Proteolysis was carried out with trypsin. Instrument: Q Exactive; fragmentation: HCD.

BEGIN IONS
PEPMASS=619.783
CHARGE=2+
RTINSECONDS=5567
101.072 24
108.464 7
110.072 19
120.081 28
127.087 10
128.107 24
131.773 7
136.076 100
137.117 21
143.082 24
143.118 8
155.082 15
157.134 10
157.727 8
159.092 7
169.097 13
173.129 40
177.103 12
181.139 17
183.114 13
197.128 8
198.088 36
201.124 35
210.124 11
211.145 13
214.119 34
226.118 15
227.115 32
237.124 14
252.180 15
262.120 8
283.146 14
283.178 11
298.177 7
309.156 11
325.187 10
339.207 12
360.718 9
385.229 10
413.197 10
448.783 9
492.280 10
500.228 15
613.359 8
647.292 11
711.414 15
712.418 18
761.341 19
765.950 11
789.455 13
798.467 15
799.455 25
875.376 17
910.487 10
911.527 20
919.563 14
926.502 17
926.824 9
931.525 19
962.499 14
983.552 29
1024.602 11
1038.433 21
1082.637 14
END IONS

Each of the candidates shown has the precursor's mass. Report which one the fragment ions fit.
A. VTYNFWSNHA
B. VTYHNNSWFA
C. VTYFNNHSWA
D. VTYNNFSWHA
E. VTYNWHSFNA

D.

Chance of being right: 99%
Fragment assignments: immonium H (110.072), immonium F (120.081), immonium Y (136.076), immonium W (159.092), a2 (173.129), b2-H2O (183.114), b2 (201.124), y2 (227.115), y3 (413.197), y4 (500.228), y5 (647.292), y6 (761.341), y7 (875.376), y8 (1038.433)